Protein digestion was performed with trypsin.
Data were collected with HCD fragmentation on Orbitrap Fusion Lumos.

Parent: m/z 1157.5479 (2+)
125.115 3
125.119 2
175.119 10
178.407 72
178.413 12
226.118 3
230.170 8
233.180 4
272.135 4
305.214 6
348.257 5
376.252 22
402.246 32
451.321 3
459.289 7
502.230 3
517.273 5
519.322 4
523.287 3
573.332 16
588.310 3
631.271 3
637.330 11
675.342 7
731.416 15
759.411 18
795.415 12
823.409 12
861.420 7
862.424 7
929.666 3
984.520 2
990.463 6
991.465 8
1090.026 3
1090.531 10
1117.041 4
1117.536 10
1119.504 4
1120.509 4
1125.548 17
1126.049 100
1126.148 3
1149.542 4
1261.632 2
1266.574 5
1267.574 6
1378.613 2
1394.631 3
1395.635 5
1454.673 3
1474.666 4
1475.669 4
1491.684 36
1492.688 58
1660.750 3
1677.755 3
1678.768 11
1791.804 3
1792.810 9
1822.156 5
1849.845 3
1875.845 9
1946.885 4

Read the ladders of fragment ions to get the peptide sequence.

The precursor at m/z 1157.5479, charge 2+, has a neutral mass of 2313.081 Da.

The y-ion series, read from the C-terminus, with a start of 19.018 (water plus a proton):
y1 175.119: +156.101 = R
y3 402.246: +227.127 = tentatively A + R, or L/I + N, or Q + V, order unknown
y4 517.273: +115.027 = D
y5 588.310: +71.037 = A
y6 675.342: +87.032 = S
y7 861.420: +186.078 = W
y8 990.463: +129.043 = E
y9 1119.504: +129.041 = E
y10 1266.574: +147.070 = F
y11 1394.631: +128.057 = Q
y12 1491.684: +97.053 = P
y13 1677.755: +186.071 = W
y14 1791.804: +114.049 = N
Spacing between the final y ion and MH+: 522.28 = tentatively A + M(+15.99), or M + S, after taking off the terminal +304.21, order unknown

b series, read from the N-terminus, beginning at a proton (1.007):
b1 376.252: +375.245 = A with the terminal +304.21
b2 523.287: +147.035 = M(+15.99)
b3 637.330: +114.043 = N
b4 823.409: +186.079 = W

Putting the steps together: (+304.21)-AM(+15.99)NWPQFEEWSAD<gap 227.127>R. This is not a full sequence.

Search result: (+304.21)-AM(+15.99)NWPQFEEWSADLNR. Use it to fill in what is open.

227.127 = LN (calculated 227.127)
Its calculated mass is 2313.081 Da, and the precursor gives 2313.081.

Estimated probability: 99%
Assigned peaks: y(1) 175.119 | y(2)-NH3 272.135 | whole tag 305.214 | a(1) 348.257 | b(1) 376.252 | y(3) 402.246 | b(2)-CH4SO 459.289 | int PQFE 502.230 | y(4) 517.273 | b(2) 523.287 | b(3)-CH4SO 573.332 | y(5) 588.310 | int PQFEE 631.271 | b(3) 637.330 | y(6) 675.342 | b(4)-CH4SO 759.411 | a(4) 795.415 | b(4) 823.409 | y(7) 861.420 | y(7) iso1 862.424 | b(6)-CH4SO 984.520 | y(8) 990.463 | y(9) 1119.504 | y(9) iso1 1120.509 | p-CH4SO^2+ 1125.548 | y(10) 1266.574 | y(10) iso1 1267.574 | y(11) 1394.631 | y(12)-NH3 1474.666 | y(12)-NH3 iso1 1475.669 | y(12) 1491.684 | y(12) iso1 1492.688 | y(13)-NH3 1660.750 | y(13) 1677.755 | y(14) 1791.804